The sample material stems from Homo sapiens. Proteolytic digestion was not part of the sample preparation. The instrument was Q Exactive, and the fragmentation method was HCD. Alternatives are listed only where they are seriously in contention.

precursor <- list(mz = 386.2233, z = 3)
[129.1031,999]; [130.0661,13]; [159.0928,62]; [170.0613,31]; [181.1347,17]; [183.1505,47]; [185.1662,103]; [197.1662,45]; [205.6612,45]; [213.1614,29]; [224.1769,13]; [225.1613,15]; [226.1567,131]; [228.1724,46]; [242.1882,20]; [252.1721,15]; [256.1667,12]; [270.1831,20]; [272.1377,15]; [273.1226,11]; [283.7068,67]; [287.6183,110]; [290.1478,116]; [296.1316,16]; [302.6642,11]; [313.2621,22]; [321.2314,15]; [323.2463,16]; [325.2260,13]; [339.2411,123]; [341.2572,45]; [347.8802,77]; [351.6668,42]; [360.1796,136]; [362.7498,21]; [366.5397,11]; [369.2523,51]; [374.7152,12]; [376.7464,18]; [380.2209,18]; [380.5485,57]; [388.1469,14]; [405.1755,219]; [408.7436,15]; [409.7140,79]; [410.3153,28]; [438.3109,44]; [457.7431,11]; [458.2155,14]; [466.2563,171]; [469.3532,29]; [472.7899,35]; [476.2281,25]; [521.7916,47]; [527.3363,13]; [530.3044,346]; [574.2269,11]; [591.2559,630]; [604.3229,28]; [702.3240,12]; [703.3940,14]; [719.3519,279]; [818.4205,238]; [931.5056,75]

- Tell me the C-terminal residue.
  D, aspartate.

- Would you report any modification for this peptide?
  No, nothing to report.

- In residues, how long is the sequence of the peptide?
  9 amino acid residues.

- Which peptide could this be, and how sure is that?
  PKIVKWDRD
ID confidence: very strong, 99%

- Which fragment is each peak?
  - 159.0928: immonium W
- 185.1662: internal IV-CO
- 213.1614: internal IV
- 226.1567: b2
- 228.1724: internal VK
- 242.1882: internal KI
- 272.1377: y2-H2O
- 273.1226: y2-NH3
- 283.7068: b5 2+
- 287.6183: y4-NH3 2+
- 290.1478: y2
- 296.1316: y4 2+
- 321.2314: b3-H2O
- 339.2411: b3
- 341.2572: internal KIV
- 351.6668: y5-NH3 2+
- 360.1796: y5 2+
- 376.7464: b6 2+
- 380.2209: precursor-H2O 3+
- 380.5485: precursor-NH3 3+
- 388.1469: y3-NH3
- 405.1755: y3
- 409.7140: y6 2+
- 410.3153: a4
- 438.3109: b4
- 457.7431: y7-NH3 2+
- 458.2155: internal WDR
- 466.2563: y7 2+
- 469.3532: internal KIVK
- 521.7916: y8-NH3 2+
- 527.3363: internal IVKW
- 530.3044: y8 2+
- 574.2269: y4-NH3
- 591.2559: y4
- 702.3240: y5-NH3
- 719.3519: y5
- 818.4205: y6
- 931.5056: y7

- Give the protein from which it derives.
  Beta-2-microglobulin (B2M, P61769), residues 110 to 118.

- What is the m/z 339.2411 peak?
  m/z 339.2411 corresponds to b3, i.e. the first 3 residues (PKI), charge 1+.

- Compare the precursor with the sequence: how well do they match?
  Since the calculated m/z is 386.2206, the error works out to +6.9 ppm.

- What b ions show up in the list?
  b2, b3, b4, b5 and b6.